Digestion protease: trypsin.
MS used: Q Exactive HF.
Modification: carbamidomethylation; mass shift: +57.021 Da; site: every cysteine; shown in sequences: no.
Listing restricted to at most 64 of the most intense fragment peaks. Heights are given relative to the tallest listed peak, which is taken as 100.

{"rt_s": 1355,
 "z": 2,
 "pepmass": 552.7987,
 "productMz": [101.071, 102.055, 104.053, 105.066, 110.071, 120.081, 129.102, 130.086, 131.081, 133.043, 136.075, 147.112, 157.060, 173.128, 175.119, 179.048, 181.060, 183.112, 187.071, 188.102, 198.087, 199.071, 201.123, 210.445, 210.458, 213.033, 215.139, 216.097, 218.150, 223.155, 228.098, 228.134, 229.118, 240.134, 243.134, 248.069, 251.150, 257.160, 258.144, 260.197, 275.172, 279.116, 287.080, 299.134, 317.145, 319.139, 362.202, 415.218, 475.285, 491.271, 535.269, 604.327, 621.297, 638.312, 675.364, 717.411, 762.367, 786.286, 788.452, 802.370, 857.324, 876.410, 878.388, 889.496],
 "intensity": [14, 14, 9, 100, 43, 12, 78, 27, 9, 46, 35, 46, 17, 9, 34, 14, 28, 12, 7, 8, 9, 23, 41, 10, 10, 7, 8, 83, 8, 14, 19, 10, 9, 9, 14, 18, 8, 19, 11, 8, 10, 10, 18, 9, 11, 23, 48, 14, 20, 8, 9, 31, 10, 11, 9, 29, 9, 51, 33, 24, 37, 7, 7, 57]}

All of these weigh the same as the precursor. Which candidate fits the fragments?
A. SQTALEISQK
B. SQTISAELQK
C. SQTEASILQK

A, i.e. SQTALEISQK. b and y ions that find a matching peak: 10 for A, 7 for B and 6 for C.

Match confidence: very high
Explained peaks:
147.112 → y1+
275.172 → y2+
362.202 → y3+
475.285 → y4+
604.327 → y5+
717.411 → y6+
788.452 → y7+
889.496 → y8+
216.097 → b2+
317.145 → b3+
129.102 → y1-H2O+
130.086 → y1-NH3+
257.160 → y2-H2O+
258.144 → y2-NH3+
198.087 → b2-H2O+
199.071 → b2-NH3+
299.134 → b3-H2O+
188.102 → a2+
415.218 → int(TALE)
101.071 → immonium Q
102.055 → immonium E